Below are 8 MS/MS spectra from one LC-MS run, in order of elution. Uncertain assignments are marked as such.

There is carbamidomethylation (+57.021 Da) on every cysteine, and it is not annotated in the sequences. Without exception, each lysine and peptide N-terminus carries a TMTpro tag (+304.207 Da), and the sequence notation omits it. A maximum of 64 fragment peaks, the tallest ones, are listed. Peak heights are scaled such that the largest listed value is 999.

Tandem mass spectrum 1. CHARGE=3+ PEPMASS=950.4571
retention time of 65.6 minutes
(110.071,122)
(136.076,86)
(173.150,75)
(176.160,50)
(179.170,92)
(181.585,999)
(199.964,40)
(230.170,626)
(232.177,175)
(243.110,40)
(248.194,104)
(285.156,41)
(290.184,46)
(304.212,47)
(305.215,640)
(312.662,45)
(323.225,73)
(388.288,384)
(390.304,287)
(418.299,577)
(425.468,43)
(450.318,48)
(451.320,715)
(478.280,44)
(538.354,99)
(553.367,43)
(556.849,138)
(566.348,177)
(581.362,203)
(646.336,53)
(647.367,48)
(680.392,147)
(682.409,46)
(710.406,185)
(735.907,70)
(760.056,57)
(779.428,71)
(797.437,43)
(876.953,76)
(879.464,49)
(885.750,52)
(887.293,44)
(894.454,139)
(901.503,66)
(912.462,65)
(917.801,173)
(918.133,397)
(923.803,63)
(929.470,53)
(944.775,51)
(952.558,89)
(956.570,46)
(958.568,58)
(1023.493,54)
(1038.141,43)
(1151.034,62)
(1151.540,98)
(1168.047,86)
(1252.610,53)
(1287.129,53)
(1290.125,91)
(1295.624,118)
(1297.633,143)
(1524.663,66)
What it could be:
* LYES[Phospho]DEEEENDKNDK	0.99
Measured neutral mass: 2848.349 Da
Interpreted peaks: 136.076 imm Y, 305.215 tag ion, 390.304 a1, 418.299 b1, 451.320 y1, 553.367 a2, 556.849 y4++, 566.348 y2, 581.362 b2, 680.392 y3, 682.409 a3, 710.406 b3, 735.907 y7++, 779.428 b4-H3PO4, 894.454 b5-H3PO4, 917.801 precursor-H3PO4+++, 918.133 precursor-H3PO4+++ isotope, 929.470 y10++, 944.775 precursor-NH3+++, 1023.493 b6-H3PO4, 1151.034 b14-H3PO4++, 1151.540 b14-H3PO4++ isotope, 1524.663 b10-H3PO4

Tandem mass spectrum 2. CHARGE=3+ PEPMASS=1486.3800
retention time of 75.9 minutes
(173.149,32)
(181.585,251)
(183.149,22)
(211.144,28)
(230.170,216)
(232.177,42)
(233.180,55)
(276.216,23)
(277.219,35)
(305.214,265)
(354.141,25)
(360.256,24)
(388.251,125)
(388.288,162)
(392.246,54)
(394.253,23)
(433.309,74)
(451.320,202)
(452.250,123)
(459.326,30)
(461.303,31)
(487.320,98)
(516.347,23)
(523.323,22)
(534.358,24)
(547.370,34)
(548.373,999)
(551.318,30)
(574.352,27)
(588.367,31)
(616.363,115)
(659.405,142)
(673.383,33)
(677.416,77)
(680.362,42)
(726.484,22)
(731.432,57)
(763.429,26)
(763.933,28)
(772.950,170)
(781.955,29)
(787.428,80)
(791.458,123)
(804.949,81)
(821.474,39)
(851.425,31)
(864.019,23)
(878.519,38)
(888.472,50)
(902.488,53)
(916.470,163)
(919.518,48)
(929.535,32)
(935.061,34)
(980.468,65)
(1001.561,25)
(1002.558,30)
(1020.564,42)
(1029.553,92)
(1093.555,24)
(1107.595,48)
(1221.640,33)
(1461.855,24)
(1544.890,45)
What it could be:
* M[Oxidation]VEGNEIKT[Phospho]PIIQSEM[Oxidation]DNNDQENSTQNEPK	0.95
Measured neutral mass: 4456.118 Da
Interpreted peaks: 183.149 int. PI-CO, 211.144 int. PI, 305.214 tag ion, 433.309 y1-H2O, 451.320 y1, 452.250 b1, 487.320 b2-CH4SO, 523.323 a2, 548.373 y2, 551.318 b2, 616.363 b3-CH4SO, 659.405 y3-H2O, 673.383 b4-CH4SO, 677.416 y3, 680.362 b3, 763.429 b8++, 763.933 b8++ isotope, 787.428 b5-CH4SO, 791.458 y4, 804.949 b9-H3PO4++, 851.425 b5, 902.488 y5-NH3, 916.470 b6-CH4SO, 919.518 y5, 980.468 b6, 1002.558 y6-H2O, 1020.564 y6, 1029.553 b7-CH4SO, 1093.555 b7, 1107.595 y7, 1221.640 y8, 1461.855 b8-CH4SO

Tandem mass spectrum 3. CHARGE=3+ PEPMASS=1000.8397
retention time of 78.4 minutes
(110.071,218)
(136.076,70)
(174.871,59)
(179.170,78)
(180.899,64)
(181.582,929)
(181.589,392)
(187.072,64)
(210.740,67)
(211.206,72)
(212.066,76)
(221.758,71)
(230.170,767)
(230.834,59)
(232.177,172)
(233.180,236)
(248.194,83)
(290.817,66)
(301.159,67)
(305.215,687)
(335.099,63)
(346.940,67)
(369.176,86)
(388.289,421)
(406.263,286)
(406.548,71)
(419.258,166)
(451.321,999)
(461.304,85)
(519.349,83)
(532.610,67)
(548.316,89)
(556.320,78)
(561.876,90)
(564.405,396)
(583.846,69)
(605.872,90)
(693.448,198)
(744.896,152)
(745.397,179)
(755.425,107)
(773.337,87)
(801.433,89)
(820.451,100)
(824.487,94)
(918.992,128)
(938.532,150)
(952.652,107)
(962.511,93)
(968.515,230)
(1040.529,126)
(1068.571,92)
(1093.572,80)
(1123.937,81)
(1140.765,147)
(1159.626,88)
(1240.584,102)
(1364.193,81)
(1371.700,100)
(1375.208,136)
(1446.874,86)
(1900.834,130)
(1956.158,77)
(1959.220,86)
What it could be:
* TIKEEGNEES[Phospho]QENMELK	0.99
Measured neutral mass: 2999.497 Da
Interpreted peaks: 305.215 tag ion, 406.263 b1, 451.321 y1, 519.349 b2, 564.405 y2, 693.448 y3, 755.425 b8++, 824.487 y4, 938.532 y5

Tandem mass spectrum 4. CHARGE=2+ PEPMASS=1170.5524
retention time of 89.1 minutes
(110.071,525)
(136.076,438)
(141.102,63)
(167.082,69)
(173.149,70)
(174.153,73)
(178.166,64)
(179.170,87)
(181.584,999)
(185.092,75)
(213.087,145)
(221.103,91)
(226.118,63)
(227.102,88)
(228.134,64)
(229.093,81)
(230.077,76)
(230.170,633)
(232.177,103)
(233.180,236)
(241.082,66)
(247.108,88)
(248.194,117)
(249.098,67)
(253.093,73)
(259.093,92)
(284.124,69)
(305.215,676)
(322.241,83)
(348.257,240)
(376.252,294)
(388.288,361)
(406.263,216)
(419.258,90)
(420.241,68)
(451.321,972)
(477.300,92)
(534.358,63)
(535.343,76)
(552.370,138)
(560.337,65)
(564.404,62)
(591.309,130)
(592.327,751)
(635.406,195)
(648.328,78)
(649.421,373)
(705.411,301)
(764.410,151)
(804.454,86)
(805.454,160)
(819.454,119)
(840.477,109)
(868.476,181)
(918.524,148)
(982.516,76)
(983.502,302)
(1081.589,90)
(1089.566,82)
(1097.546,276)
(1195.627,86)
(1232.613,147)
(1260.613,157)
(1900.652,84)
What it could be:
* ATDLYDNYVS[Phospho]DM[Oxidation]TK	0.98
Measured neutral mass: 2339.090 Da
Interpreted peaks: 136.076 imm Y, 305.215 tag ion, 348.257 a1, 376.252 b1, 451.321 y1, 477.300 b2, 534.358 y2-H2O, 535.343 y2-NH3, 552.370 y2, 592.327 b3, 635.406 y3-CH4SO, 705.411 b4, 840.477 a5, 868.476 b5, 982.516 y6-H3PO4, 983.502 b6, 1097.546 b7, 1232.613 a8, 1260.613 b8

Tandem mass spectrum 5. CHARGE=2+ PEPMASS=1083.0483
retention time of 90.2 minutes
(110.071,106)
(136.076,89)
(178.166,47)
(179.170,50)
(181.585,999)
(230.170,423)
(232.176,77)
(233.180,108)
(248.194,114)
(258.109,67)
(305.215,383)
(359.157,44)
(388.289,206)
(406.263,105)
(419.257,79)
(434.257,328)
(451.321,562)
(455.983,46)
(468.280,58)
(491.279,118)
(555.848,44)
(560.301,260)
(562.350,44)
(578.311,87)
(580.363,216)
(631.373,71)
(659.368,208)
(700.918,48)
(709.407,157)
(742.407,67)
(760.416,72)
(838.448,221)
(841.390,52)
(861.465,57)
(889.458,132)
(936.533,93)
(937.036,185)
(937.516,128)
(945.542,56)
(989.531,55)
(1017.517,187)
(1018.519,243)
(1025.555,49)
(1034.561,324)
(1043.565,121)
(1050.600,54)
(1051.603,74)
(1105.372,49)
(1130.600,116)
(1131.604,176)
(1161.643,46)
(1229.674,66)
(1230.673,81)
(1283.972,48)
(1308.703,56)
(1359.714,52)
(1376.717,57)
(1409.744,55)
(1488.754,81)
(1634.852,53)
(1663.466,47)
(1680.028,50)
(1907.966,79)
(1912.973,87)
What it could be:
* EGSVT[Phospho]EQLVEEEK	0.80
* EGS[Phospho]VTEQLVEEEK	0.20
Measured neutral mass: 2164.082 Da
Interpreted peaks for the leading candidate: 305.215 tag ion, 406.263 a1, 434.257 b1, 451.321 y1, 491.279 b2, 560.301 b3-H2O, 562.350 y2-H2O, 578.311 b3, 580.363 y2, 659.368 b4-H2O, 709.407 y3, 760.416 b5-H3PO4, 838.448 y4, 889.458 b6-H3PO4, 937.516 y5, 1017.517 b7-H3PO4, 1050.600 y6, 1130.600 b8-H3PO4, 1161.643 y7-NH3, 1229.674 b9-H3PO4, 1230.673 b9-H3PO4 isotope

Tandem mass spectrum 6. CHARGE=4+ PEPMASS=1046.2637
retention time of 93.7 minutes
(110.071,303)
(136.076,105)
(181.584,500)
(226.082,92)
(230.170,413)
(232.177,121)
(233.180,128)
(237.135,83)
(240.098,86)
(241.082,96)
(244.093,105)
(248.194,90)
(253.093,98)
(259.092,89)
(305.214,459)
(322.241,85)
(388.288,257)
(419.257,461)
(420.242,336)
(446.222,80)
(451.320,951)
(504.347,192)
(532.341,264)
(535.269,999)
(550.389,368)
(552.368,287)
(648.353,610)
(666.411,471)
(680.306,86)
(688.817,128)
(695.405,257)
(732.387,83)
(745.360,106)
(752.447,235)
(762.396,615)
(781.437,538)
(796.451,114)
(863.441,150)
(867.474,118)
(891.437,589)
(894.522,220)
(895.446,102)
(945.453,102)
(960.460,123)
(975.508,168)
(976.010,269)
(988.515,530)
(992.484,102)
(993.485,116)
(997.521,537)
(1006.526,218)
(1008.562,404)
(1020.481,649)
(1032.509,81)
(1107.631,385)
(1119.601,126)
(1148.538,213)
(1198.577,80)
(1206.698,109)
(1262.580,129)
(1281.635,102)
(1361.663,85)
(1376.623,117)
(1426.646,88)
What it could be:
* DDINEEQNNIDEIYKS[Phospho]DDHVVNLDNTK	0.95
Measured neutral mass: 4181.026 Da
Interpreted peaks: 110.071 imm H, 136.076 imm Y, 226.082 int. NE-H2O, 237.135 int. HV, 241.082 int. EE-H2O, 244.093 int. NE, 253.093 int. DH, 259.092 int. EE, 305.214 tag ion, 420.242 b1, 451.320 y1, 535.269 b2, 552.368 y2, 648.353 b3, 666.411 y3, 762.396 b4, 781.437 y4, 863.441 a5, 891.437 b5, 894.522 y5, 992.484 a6, 993.485 a6 isotope, 1008.562 y6, 1020.481 b6, 1107.631 y7, 1119.601 y14-H3PO4++, 1148.538 b7, 1206.698 y8, 1262.580 b8, 1376.623 b9

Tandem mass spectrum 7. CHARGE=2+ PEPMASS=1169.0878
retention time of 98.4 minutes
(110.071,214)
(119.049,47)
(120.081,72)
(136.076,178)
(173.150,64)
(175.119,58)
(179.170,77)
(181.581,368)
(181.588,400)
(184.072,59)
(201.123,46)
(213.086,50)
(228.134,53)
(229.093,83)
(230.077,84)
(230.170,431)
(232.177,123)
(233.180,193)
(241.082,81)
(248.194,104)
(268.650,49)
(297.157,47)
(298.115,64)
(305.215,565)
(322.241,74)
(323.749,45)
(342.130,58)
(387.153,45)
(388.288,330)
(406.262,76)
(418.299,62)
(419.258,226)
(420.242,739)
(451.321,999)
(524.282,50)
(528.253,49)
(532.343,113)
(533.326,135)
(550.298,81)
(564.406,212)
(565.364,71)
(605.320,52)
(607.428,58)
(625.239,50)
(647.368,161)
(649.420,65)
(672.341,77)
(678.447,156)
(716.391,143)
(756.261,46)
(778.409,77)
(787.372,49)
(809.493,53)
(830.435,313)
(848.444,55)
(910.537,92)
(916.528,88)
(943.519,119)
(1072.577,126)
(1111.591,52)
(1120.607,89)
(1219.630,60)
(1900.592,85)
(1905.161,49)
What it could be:
* DINS[Phospho]NIQEETMNIK	0.98
Measured neutral mass: 2336.161 Da
Interpreted peaks: 305.215 tag ion, 387.153 int. QEE, 420.242 b1, 451.321 y1, 533.326 b2, 564.406 y2, 647.368 b3, 678.447 y3, 716.391 b4-H3PO4, 809.493 y4, 830.435 b5-H3PO4, 910.537 y5, 943.519 b6-H3PO4

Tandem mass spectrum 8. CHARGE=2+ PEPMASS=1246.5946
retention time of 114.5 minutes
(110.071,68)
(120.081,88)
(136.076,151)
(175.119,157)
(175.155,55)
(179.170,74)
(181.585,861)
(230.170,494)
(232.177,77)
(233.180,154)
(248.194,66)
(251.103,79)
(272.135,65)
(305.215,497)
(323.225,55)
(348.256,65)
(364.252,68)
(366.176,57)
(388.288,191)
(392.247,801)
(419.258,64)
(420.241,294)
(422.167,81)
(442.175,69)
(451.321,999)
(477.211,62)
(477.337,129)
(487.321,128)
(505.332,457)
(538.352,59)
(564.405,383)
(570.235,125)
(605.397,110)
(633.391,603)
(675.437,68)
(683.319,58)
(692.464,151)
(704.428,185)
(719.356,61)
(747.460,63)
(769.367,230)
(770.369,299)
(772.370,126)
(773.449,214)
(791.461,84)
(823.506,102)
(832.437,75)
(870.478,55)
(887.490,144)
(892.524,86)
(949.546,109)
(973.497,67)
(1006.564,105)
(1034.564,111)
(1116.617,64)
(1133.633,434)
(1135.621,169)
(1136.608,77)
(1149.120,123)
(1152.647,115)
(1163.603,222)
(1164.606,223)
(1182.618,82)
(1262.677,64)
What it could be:
* SIQAS[Phospho]NFEPSGS[Phospho]MQLK	0.95
* SIQAS[Phospho]NFEPS[Phospho]GSMQLK	0.05
Measured neutral mass: 2491.175 Da
Interpreted peaks for the leading candidate: 120.081 imm F, 305.215 tag ion, 364.252 a1, 392.247 b1, 451.321 y1, 477.337 a2, 487.321 b2-H2O, 505.332 b2, 564.405 y2, 605.397 a3, 633.391 b3, 675.437 y3-NH3, 692.464 y3, 704.428 b4, 773.449 b5-H3PO4, 823.506 y4, 887.490 b6-H3PO4, 892.524 y5-H3PO4, 949.546 y6-H3PO4, 1034.564 b7-H3PO4, 1133.633 y8-H3PO4, 1163.603 b8-H3PO4, 1164.606 b8-H3PO4 isotope, 1262.677 y9-H3PO4

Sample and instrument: The analysed material came from Plasmodium falciparum 3D7. Conditions of this sample: strain: 3D7; material: schizonts; treatment: compound 2 for 2 h then washout for 15 min; extract: phosphopeptides (SMOAC TiO2 and Fe-NTA), high pH reversed-phase fraction; tmt mix: PKG-GFP control, pkg T695A and pkg T695E lines (rapamycin treated), 3 biological x 2 technical replicates; fraction: 4. Protease for the digest: trypsin. The spectra come from Orbitrap Eclipse, and fragmentation was by HCD.